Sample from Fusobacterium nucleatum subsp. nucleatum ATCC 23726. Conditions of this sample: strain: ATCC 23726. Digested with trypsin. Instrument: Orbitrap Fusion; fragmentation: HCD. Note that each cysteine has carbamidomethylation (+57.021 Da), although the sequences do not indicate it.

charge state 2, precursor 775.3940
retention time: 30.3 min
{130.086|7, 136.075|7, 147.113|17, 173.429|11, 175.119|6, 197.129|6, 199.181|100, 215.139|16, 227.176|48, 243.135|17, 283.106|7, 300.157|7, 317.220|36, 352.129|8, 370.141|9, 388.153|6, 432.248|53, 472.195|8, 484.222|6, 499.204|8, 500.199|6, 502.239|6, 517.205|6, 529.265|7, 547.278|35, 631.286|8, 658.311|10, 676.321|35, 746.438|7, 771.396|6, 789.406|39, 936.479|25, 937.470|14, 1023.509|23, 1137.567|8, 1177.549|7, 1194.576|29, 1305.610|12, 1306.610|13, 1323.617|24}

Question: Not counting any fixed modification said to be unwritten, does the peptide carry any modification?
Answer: Yes, this peptide has deamidation on N11.

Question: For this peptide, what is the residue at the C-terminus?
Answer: K (lysine).

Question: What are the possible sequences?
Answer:
1. ILEGNSFLEDN[Deamidated]GIK [confident, 99%]

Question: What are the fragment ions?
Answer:
* 130.086 = y1-NH3
* 147.113 = y1
* 199.181 = a2
* 215.139 = int LE-CO
* 227.176 = b2
* 243.135 = int LE
* 300.157 = int LEG
* 317.220 = y3
* 388.153 = int EGNS
* 432.248 = y4
* 529.265 = y5-H2O
* 547.278 = y5
* 658.311 = y6-H2O
* 676.321 = y6
* 771.396 = y7-H2O
* 789.406 = y7
* 936.479 = y8
* 1023.509 = y9
* 1177.549 = y11-NH3
* 1194.576 = y11
* 1305.610 = y12-H2O
* 1306.610 = y12-H2O isotope
* 1323.617 = y12

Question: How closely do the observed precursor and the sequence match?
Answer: A theoretical m/z of 775.3909 puts the error at +4.1 ppm.

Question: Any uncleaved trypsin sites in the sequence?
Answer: None.